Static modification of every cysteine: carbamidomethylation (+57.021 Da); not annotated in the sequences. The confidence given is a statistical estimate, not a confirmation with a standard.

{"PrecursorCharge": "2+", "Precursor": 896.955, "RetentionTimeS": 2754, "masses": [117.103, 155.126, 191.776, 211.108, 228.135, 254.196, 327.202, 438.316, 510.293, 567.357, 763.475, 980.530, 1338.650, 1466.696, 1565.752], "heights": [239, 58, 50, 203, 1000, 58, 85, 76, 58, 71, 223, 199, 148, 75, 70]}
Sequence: VQVQDNEGCPVEALVK[+8.0142]
Posterior probability: 0.99
Calculated monoisotopic mass: 1791.8916 Da | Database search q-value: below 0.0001 | Source protein: Filamin-A (FLNA, P21333) | Precursor neutral mass: 1791.895 Da
Interpreted peaks:
m/z 228.135: b2
m/z 763.475: y7
m/z 211.108: b2-17
m/z 980.530: y9
m/z 1338.650: y12
m/z 327.202: b3
m/z 438.316: y4
m/z 1466.696: y13
m/z 567.357: y5
m/z 1565.752: y14
m/z 155.126: y1
m/z 254.196: y2
m/z 510.293: int PVEAL

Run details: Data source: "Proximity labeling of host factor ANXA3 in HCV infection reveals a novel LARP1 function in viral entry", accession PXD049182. The study looks for host proteins near annexin A3 (ANXA3) in hepatitis C virus-infected hepatoma cells, using BioID2 proximity labeling with SILAC quantification. ANXA3-BioID2 or BioID2-only cells, HCV-infected or uninfected, were biotin-labeled. The protease used was trypsin. Spectra were recorded on Q Exactive using HCD fragmentation.